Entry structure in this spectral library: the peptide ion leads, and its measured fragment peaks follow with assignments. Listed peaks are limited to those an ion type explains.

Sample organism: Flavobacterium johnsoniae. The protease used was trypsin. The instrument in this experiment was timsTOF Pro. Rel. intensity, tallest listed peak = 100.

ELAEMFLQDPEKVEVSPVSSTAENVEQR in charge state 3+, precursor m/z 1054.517
(303.175 2) [y_2+] (432.219 2) [y_3+] (531.286 3) [y_4+] (645.331 5) [y_5+] (774.375 7) [y_6+] (923.448 5) [b_16++]
(923.956 7) [b_16++ isotope] (946.466 5) [y_8+] (1048.504 2) [precursor-H2O+++] (1120.518 5) [y_10+] (1316.644 25) [y_12+] (1403.674 13) [y_13+]
(1631.784 3) [y_15+] (1758.856 7) [b_15+] (1942.943 2) [b_17+] (2042.008 8) [b_18+] (2200.073 7) [y_20+] (2299.114 4) [b_21-H2O+]
(2317.133 3) [b_21+] (2328.141 2) [y_21+] (2370.167 4) [b_22-H2O+] (2517.219 4) [b_23+] (2730.312 7) [b_25+] (2848.349 2) [y_25+]
(3161.533 100) [precursor+]
Confidence: very strong